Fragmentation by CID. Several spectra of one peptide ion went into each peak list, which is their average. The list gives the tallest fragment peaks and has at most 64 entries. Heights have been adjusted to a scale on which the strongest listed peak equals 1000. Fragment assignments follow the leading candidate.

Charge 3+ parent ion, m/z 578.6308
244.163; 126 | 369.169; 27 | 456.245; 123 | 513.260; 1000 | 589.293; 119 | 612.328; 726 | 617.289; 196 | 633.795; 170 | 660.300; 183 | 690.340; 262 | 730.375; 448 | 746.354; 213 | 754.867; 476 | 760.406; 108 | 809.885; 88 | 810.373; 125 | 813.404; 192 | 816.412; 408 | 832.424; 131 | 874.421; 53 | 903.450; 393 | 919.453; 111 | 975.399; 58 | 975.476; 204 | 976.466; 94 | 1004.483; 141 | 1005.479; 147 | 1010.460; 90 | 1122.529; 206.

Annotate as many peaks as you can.
244.16 [y2], 369.17 [internal-VGPD], 456.25 [y4], 513.26 [y5], 589.29 [a5], 612.33 [y6], 617.29 [b5], 730.38 [b6], 813.40 [b7-H2O], 816.41 [y8], 903.45 [y9], 975.48 [b9], 976.47 [b9 iso1], 1004.48 [y10], 1005.48 [y10 iso1], 1122.53 [b10]

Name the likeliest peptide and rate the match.
LKDEMLTSGFVGPDPK - 99%